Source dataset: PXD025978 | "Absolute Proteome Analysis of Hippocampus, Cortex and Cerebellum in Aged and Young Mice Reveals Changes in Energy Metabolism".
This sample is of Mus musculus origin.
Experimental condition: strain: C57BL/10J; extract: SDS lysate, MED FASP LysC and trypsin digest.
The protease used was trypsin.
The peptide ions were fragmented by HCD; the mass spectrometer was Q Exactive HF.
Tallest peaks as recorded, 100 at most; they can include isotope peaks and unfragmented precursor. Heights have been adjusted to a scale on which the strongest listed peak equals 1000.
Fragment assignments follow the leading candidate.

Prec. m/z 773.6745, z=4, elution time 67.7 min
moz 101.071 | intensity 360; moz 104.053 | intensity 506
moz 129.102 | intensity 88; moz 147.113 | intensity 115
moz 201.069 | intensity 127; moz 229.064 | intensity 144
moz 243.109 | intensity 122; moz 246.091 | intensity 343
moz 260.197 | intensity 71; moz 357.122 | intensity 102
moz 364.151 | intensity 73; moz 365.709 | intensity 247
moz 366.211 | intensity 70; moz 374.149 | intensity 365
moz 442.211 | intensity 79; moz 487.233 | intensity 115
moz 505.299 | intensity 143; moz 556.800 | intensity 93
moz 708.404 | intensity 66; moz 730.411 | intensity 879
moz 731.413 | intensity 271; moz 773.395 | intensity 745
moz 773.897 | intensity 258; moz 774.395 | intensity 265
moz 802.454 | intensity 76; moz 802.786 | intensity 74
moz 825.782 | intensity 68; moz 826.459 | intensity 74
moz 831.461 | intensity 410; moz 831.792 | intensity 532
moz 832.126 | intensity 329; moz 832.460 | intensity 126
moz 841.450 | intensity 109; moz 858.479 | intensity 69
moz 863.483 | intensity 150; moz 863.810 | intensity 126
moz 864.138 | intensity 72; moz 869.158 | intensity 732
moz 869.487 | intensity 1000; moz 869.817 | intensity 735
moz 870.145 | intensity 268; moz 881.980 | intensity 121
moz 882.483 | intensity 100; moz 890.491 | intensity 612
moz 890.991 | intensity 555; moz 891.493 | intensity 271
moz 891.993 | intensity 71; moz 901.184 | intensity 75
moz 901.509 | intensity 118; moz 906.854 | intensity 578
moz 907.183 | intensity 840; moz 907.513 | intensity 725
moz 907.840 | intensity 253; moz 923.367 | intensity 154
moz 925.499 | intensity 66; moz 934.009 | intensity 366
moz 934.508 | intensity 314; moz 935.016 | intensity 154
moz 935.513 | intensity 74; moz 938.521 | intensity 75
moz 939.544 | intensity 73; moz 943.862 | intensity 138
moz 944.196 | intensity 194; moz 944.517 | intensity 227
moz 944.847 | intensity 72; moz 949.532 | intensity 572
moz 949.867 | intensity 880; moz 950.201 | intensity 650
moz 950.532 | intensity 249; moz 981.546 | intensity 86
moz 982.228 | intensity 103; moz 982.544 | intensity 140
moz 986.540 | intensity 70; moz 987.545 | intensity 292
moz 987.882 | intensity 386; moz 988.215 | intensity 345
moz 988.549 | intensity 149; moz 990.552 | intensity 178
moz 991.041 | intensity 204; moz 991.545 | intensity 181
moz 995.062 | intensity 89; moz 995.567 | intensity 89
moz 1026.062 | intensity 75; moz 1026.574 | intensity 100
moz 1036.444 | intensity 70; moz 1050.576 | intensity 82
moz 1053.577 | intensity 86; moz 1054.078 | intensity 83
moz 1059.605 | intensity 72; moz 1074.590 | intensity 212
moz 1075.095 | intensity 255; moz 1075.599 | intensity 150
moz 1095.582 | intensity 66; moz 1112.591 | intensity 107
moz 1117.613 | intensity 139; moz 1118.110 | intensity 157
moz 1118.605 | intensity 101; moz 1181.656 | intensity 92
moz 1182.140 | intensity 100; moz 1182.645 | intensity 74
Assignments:
147.11	y1 +K
260.20	y2 +L
505.30	y5 +SGT
730.41	y7 +PQ
365.71	y7++
858.48	y8 +Q
986.54	y9 +Q
890.49	y16++
934.01	y17++ +S
990.55	y18++ +L
1026.06	y19++ +A
1074.59	y20++ +P
802.45	y22+++ +RT
831.46	y23+++ +S
869.16	y24+++ +L
906.85	y25+++ +L
949.53	y26+++ +Q
987.55	y27+++ +N
246.09	b2 +MN
374.15	b3 +Q
487.23	b4 +L
944.52	b8
1112.59	b10 +PA
556.80	b10++
1053.58	b19++
1117.61	b20++ +Q
1181.66	b21++ +Q
982.54	b27+++
129.10	y1-H2O
841.45	y8-NH3
881.98	y16-NH3++
925.50	y17-NH3++
981.55	y18-H2O++
229.06	b2-NH3
357.12	b3-NH3
1095.58	b10-NH3
243.11	int NQ
101.07	Q immonium
104.05	M immonium
366.21	y7++ isotope
731.41	y7 isotope
802.79	y22+++ isotope
831.79	y23+++ isotope
832.13	y23+++ 2nd isotope
832.46	y23+++ 3rd isotope
869.49	y24+++ isotope
869.82	y24+++ 2nd isotope
870.15	y24+++ 3rd isotope
882.48	y16-NH3++ isotope
890.99	y16++ isotope
891.49	y16++ 2nd isotope
891.99	y16++ 3rd isotope
907.18	y25+++ isotope
907.51	y25+++ 2nd isotope
907.84	y25+++ 3rd isotope
934.51	y17++ isotope
935.02	y17++ 2nd isotope
935.51	y17++ 3rd isotope
949.87	y26+++ isotope
950.20	y26+++ 2nd isotope
950.53	y26+++ 3rd isotope
987.88	y27+++ isotope
988.22	y27+++ 2nd isotope
988.55	y27+++ 3rd isotope
1054.08	b19++ isotope
1075.10	y20++ isotope
1075.60	y20++ 2nd isotope
1118.11	b20++ isotope
1118.61	b20++ 2nd isotope
ID: MNQLLSRTPALSPQRPLTTQQPQSGTLK (secure)
Molecular formula: C132H227N41O42S
Precursor mass error: +2.6 ppm
Cleavages seen: 17 of 27
Organism: Mus musculus